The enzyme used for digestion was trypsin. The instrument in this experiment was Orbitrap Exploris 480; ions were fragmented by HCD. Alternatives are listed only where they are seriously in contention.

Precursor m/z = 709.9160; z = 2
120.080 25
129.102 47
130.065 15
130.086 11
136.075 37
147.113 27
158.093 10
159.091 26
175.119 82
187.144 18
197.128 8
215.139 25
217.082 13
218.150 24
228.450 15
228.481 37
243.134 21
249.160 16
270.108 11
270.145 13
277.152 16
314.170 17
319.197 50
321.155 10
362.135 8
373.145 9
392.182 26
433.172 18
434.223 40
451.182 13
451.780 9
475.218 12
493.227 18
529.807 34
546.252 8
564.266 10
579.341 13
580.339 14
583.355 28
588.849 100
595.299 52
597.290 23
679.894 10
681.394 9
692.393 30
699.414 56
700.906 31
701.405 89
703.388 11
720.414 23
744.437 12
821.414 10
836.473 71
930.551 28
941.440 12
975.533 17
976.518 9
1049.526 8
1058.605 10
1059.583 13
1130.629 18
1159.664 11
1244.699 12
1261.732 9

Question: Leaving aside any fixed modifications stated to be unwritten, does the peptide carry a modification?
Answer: No, there is none to report.

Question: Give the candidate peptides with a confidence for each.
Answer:
- LEALRHPIQVSR	0.99

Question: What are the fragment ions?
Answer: y1-NH3 = 158.093 | y1 = 175.119 | a2 = 215.139 | b2 = 243.134 | b3 = 314.170 | b9^2+ = 529.807 | b10^2+ = 579.341 | y10-NH3^2+ = 580.339 | b5 = 583.355 | y10^2+ = 588.849 | y6 = 699.414 | parent-H2O^2+ = 700.906 | parent-NH3^2+ = 701.405 | b6-NH3 = 703.388 | b6 = 720.414 | y7 = 836.473 | b8 = 930.551 | b9 = 1058.605 | y10-NH3 = 1159.664 | b11 = 1244.699

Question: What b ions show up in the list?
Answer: b2, b3, b5, b6, b8, b9, b10 and b11.